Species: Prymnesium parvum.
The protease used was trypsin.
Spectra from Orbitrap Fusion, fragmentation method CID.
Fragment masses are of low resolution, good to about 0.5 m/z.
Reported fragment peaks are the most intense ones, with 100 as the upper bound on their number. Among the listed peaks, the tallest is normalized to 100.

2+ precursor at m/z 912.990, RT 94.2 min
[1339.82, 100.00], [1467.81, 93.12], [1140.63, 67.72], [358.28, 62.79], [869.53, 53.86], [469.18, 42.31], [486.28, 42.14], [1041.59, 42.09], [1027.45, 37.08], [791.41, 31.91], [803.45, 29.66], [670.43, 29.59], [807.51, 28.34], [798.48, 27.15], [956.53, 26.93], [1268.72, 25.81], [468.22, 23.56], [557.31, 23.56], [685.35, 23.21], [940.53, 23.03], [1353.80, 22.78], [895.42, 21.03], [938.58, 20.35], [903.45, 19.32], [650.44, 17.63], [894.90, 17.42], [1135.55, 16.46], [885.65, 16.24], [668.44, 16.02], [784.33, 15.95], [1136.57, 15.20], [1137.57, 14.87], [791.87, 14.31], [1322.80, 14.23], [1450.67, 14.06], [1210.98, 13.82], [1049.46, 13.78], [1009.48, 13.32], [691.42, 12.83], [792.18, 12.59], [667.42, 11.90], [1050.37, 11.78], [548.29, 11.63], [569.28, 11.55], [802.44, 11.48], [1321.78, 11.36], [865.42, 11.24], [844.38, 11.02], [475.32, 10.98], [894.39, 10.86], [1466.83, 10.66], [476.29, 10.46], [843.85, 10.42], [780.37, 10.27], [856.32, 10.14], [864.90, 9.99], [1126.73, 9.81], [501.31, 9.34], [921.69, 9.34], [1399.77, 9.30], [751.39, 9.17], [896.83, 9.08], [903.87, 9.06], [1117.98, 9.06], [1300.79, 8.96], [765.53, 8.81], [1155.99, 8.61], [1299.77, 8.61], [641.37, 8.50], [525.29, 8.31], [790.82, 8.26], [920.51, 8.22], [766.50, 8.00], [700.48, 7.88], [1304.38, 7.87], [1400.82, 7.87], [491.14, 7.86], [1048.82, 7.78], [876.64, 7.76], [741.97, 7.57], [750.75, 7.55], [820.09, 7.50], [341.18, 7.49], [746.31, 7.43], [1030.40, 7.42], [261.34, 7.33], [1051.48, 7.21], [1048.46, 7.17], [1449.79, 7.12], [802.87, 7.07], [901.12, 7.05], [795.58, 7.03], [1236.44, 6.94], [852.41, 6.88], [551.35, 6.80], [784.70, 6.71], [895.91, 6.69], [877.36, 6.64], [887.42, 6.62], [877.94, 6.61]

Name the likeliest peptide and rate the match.
#1 DGSVLNVVTAAQLAQPNK	almost certain, 99%

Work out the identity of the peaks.
1339.82 is b14, 1467.81 is b15, 1140.63 is y11, 358.28 is y3, 869.53 is y8, 486.28 is y4, 1041.59 is y10, 1027.45 is b11, 670.43 is y6, 798.48 is y7, 956.53 is b10, 1268.72 is b13, 468.22 is y4-18, 557.31 is y5, 685.35 is b7, 940.53 is y9, 1353.80 is y13, 938.58 is b10-18, 668.44 is b7-17 or y13-18^2+, 784.33 is b8, 1322.80 is b14-17, 1009.48 is b11-18, 667.42 is b7-18, 569.28 is b6-17, 1321.78 is b14-18, 1466.83 is y14, 780.37 is y7-18, 903.87 is prec-18^2+, 261.34 is y2, 852.41 is y8-17

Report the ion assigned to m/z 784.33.
At m/z 784.33: b8, corresponding to the first 8 residues (DGSVLNVV), charge 1+.